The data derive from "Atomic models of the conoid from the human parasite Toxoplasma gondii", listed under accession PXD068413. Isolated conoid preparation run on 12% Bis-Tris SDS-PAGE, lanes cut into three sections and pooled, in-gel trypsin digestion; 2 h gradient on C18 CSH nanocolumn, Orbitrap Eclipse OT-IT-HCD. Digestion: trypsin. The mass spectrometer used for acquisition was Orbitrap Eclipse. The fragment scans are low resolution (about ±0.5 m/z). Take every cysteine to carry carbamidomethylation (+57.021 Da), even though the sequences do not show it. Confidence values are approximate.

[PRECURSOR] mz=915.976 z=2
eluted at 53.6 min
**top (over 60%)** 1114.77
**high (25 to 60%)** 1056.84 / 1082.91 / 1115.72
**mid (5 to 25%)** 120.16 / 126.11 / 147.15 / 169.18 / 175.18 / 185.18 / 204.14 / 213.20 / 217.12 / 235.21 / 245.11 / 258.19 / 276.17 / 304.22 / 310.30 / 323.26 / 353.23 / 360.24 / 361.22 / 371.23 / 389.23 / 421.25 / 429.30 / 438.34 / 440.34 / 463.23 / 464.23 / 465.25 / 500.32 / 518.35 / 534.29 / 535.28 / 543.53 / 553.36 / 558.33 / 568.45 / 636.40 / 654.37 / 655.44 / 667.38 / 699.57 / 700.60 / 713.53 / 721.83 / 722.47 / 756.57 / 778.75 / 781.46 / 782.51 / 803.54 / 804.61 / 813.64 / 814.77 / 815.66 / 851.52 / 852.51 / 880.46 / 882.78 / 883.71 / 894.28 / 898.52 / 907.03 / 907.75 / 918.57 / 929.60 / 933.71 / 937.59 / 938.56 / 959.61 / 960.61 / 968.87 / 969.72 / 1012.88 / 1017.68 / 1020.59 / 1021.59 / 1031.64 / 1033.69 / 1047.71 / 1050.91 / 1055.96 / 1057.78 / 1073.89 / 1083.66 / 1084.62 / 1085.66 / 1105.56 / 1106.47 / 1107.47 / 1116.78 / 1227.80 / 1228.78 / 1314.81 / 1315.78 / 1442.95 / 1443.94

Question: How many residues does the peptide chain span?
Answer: It contains 16 residues.

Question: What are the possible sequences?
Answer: {"TSSIQSLPVDKLEEER": "99%"}

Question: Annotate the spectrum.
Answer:
175.18	y1+
304.22	y2+
803.54	y6+
918.57	y7+
1017.68	y8+
1114.77	y9+
1227.80	y10+
1314.81	y11+
1442.95	y12+
276.17	b3+
389.23	b4+
258.19	b3-H2O+
371.23	b4-H2O+
500.32	b5-NH3+
699.57	b7-H2O+
804.61	y6+ 13C
1115.72	y9+ 13C
1228.78	y10+ 13C
1315.78	y11+ 13C
1443.94	y12+ 13C

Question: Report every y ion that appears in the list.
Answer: y1, y2, y6, y7, y8, y9, y10, y11 and y12.

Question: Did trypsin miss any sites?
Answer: n = 1; after K11.

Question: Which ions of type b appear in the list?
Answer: b3 and b4.